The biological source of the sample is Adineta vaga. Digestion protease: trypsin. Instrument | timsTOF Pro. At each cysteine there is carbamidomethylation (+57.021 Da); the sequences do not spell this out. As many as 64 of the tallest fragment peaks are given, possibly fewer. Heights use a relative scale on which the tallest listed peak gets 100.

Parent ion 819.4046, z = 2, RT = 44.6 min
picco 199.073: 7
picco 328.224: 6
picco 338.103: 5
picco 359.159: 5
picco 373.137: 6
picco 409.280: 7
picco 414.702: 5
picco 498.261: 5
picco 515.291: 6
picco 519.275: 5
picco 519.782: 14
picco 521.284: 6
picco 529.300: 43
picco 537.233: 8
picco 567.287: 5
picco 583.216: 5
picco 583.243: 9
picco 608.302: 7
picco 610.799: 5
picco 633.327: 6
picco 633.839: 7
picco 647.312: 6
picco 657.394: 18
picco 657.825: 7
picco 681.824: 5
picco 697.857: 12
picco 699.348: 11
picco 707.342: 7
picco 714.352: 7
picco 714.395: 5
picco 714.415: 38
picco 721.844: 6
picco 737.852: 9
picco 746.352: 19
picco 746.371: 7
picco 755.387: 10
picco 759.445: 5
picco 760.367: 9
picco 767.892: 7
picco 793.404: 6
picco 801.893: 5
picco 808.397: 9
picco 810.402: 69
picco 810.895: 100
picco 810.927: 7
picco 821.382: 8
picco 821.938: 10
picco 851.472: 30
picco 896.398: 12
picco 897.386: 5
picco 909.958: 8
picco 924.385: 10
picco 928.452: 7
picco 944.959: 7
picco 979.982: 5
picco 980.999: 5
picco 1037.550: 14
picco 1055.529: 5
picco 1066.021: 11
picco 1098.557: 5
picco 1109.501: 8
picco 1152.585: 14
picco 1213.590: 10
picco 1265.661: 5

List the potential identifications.
* ENELDWHGKPLGDK [very high]

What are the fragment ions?
529.30 is y5 | 657.39 is y6 | 714.42 is y7 | 851.47 is y8 | 1037.55 is y9 | 519.28 is y9(2+) | 1152.59 is y10 | 1265.66 is y11 | 633.33 is y11(2+) | 697.86 is y12(2+) | 373.14 is b3 | 924.39 is b7 | 1109.50 is b9 | 746.35 is b13(2+) | 746.37 is y13-NH3(2+) | 583.24 is b5-H2O | 810.40 is prec-H2O(2+) | 810.90 is prec-NH3(2+)

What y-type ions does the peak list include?
y5, y6, y7, y8, y9, y10, y11 and y12.

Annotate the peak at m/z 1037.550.
The ion y9 gives the peak at m/z 1037.550; it corresponds to the last 9 residues (WHGKPLGDK), charge 1+.

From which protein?
transketolase (XAT740_LOCUS20457, A0A814S290, Adineta ricciae), residues 250 to 263 (shared; other genes: 12).

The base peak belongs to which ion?
That's prec-NH3(2+) at m/z 810.895, in other words the whole peptide after loss of ammonia.